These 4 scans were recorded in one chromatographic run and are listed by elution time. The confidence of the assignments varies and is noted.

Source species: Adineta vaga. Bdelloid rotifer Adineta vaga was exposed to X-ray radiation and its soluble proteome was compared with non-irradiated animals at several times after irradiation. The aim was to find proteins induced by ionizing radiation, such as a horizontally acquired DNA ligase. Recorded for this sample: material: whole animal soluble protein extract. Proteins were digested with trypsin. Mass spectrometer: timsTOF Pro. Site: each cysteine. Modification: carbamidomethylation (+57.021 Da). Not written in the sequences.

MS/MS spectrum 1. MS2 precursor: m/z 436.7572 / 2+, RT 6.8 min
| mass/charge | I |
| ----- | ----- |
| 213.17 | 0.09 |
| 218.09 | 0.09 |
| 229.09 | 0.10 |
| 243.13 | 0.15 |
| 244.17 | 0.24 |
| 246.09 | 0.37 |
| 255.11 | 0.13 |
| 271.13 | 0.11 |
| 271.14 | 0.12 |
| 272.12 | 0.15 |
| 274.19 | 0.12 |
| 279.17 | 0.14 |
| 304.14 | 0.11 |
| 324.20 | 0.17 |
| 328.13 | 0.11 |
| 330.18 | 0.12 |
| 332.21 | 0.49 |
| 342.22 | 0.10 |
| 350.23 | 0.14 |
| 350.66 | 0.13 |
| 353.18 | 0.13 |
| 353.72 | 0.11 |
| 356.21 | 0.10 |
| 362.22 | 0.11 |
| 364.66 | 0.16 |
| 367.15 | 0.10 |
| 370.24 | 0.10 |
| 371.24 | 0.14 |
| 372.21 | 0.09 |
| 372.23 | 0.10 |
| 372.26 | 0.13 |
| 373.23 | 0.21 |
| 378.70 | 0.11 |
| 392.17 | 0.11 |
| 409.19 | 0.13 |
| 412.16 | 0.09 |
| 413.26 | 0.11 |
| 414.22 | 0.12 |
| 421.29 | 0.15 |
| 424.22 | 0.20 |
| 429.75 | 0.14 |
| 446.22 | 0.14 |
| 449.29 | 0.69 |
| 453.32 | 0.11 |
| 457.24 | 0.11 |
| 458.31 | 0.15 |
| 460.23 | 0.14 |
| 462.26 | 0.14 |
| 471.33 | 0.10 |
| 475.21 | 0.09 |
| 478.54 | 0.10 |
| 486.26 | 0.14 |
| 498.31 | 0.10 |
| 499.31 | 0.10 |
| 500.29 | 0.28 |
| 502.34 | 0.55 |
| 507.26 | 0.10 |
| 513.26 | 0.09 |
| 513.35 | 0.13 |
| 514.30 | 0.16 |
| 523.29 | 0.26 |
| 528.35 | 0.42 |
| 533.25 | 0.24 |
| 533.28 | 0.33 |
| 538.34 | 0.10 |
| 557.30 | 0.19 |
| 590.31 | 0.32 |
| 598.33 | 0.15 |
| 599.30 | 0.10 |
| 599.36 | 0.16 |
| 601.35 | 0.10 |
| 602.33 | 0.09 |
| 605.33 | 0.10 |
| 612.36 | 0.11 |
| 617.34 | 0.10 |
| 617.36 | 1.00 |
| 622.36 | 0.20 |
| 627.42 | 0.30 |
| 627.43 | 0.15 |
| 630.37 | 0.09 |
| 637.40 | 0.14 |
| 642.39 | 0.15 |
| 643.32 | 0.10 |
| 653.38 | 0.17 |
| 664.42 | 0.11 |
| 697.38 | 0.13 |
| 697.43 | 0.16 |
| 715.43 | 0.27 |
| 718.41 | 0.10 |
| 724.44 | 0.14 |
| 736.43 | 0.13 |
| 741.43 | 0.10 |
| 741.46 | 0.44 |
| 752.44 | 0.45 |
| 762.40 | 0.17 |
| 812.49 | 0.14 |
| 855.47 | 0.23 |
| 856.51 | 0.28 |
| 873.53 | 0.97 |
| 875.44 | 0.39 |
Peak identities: 244.17 [y_2+], 246.09 [b_2+], 328.13 [b_3-NH3+], 371.24 [y_7++], 372.26 [y_3+], 453.32 [y_4-H2O+], 471.33 [y_4+], 528.35 [y_5+], 627.42 [y_6+], 724.44 [y_7-NH3+], 741.46 [y_7+]
Suggested sequence: MNVGVKPK
Confidence in the match: 90%
Other contenders: none found
Mods: none | Residues whose order the peaks leave open: P7-K8

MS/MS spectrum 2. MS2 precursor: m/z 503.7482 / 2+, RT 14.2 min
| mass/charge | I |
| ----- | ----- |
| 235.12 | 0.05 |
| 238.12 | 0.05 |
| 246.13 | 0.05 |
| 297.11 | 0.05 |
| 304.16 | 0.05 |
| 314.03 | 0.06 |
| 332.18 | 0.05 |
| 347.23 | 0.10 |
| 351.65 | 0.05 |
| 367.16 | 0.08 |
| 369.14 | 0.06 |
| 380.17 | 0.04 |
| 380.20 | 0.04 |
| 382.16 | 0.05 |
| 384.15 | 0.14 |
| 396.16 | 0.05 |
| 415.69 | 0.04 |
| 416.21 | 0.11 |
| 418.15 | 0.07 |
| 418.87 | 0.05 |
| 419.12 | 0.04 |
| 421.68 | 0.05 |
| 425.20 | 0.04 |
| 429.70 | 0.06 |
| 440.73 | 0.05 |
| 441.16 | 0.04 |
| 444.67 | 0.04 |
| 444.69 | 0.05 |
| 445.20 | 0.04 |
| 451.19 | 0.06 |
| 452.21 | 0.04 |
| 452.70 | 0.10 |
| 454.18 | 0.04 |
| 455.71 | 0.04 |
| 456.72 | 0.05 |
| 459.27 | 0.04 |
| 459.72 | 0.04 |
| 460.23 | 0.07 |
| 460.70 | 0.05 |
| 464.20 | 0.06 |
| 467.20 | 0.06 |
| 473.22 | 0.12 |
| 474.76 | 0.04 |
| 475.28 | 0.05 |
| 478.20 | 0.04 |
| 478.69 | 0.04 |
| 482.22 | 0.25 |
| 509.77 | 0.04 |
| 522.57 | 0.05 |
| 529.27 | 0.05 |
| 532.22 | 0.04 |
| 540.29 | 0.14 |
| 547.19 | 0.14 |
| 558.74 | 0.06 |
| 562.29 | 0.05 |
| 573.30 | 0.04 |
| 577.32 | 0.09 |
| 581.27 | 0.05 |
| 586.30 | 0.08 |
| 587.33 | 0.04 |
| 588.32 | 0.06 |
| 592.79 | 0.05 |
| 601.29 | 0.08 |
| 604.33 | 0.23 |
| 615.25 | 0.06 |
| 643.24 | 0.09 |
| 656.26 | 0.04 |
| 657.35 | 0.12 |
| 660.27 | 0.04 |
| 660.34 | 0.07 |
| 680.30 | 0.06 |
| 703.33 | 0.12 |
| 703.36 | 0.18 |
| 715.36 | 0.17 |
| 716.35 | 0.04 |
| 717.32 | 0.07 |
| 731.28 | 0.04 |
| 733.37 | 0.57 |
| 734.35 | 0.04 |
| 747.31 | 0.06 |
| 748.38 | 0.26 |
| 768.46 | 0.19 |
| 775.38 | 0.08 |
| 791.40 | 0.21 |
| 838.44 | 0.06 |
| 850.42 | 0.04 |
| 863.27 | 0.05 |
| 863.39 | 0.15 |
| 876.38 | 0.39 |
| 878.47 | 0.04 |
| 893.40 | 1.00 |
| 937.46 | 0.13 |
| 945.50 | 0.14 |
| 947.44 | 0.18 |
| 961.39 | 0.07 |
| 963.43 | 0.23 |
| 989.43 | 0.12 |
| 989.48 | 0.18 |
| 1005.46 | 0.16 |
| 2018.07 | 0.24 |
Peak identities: 246.13 [a_2+], 347.23 [y_3+], 419.12 [internal-CEE], 475.28 [y_4+], 532.22 [b_4+], 604.33 [y_5+], 643.24 [b_5-NH3+], 660.27 [b_5+], 715.36 [y_6-H2O+], 716.35 [y_6-NH3+], 733.37 [y_6+], 876.38 [y_7-NH3+], 893.40 [y_7+]
Suggested sequence: LCEEQLSK
Confidence in the match: 85%
Other contenders: none found
Mods: only the fixed ones | Residues whose order the peaks leave open: L6-K8

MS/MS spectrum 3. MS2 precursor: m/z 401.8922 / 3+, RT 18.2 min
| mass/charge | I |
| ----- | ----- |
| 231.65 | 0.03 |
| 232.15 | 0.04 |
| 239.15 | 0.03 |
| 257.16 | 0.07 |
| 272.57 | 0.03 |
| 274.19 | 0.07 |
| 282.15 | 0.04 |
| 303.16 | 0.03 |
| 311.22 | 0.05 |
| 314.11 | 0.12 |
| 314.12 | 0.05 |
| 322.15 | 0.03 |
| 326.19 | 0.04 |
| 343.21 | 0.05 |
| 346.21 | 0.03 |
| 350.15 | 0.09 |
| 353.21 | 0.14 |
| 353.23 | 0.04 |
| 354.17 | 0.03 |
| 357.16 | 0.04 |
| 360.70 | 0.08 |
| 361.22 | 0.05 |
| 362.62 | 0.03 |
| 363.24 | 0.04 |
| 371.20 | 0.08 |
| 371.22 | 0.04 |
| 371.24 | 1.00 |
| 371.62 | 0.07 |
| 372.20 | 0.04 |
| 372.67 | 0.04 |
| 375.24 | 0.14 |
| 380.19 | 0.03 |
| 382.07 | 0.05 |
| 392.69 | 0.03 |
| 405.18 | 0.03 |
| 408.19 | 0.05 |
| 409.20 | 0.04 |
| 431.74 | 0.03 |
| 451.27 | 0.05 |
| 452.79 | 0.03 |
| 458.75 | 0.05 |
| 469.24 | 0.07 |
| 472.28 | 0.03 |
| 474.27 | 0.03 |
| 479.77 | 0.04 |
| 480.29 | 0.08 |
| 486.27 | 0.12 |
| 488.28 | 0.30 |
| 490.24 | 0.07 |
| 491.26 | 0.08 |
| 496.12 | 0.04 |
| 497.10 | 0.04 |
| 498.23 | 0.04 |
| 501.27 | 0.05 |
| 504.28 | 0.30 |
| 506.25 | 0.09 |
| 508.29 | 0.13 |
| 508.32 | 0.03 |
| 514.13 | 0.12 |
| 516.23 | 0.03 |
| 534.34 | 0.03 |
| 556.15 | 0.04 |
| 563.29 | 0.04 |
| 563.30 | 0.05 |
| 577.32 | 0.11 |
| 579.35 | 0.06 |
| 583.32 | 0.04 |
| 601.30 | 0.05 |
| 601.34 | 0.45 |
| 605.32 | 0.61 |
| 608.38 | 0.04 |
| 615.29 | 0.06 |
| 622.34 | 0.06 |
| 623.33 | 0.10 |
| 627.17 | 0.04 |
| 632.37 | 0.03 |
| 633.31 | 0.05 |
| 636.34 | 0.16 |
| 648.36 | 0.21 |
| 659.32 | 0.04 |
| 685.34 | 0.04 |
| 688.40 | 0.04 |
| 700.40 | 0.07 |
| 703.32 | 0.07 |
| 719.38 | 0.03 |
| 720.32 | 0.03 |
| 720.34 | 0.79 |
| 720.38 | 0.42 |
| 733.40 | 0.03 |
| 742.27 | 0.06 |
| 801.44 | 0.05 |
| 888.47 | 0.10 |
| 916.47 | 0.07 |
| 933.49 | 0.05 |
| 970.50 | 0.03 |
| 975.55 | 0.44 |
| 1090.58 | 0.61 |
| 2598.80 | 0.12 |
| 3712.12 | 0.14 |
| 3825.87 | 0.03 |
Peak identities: 257.16 [y_2-NH3+], 274.19 [y_2+], 303.16 [y_5-H2O++], 350.15 [internal-PHD], 353.23 [y_3-H2O+], 360.70 [y_6++], 371.24 [y_3+], 469.24 [y_4-NH3+], 479.77 [y_8-NH3++], 486.27 [y_4+], 488.28 [y_8++], 506.25 [internal-RPHD], 605.32 [y_5-H2O+], 623.33 [y_5+], 700.40 [b_6-H2O+], 720.38 [y_6+], 975.55 [y_8+], 1090.58 [y_9+]
Suggested sequence: LDVRPHDPVR
Confidence in the match: 50%
Other contenders: IDVRPHDPVR, 50%
Mass alone cannot separate the I and L versions.

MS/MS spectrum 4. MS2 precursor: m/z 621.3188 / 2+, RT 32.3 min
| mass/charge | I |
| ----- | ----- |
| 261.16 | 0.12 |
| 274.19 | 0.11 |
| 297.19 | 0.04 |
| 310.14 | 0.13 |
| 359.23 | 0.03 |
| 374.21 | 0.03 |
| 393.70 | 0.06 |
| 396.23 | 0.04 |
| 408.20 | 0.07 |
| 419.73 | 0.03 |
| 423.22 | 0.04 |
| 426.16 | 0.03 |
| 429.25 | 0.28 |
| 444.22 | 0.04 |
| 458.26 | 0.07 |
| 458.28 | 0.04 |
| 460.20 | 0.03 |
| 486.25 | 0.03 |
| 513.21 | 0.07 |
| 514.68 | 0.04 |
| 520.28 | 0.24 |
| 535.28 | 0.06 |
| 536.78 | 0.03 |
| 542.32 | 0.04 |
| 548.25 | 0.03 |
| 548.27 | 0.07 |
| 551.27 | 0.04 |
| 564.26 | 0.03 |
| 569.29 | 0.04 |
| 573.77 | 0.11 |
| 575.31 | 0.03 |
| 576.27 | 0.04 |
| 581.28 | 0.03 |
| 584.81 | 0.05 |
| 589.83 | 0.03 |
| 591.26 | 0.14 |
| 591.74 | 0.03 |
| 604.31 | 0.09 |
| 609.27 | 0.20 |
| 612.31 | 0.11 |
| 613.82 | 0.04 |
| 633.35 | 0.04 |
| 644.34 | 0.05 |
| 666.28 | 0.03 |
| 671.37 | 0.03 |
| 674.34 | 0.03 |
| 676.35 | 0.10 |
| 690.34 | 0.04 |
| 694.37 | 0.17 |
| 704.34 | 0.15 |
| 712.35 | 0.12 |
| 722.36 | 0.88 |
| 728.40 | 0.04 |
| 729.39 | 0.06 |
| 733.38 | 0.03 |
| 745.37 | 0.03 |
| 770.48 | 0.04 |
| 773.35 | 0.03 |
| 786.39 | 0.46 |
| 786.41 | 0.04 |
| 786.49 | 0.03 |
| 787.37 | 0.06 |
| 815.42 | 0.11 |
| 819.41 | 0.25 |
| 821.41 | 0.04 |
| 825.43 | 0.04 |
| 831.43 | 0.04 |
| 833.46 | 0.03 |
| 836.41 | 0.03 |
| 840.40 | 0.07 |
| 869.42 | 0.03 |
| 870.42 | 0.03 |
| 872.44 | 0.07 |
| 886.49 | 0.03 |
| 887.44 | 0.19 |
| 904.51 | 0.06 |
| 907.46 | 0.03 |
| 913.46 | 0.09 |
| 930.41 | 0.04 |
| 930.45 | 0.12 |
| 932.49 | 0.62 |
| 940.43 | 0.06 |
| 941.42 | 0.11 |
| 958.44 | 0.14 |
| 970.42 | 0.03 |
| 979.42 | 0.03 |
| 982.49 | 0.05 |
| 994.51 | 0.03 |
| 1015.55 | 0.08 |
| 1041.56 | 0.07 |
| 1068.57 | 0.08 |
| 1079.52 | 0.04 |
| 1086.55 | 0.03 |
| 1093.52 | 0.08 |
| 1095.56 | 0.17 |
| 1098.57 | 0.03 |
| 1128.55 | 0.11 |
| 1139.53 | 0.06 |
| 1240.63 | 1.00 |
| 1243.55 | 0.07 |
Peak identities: no assignments
Suggested sequence: not identified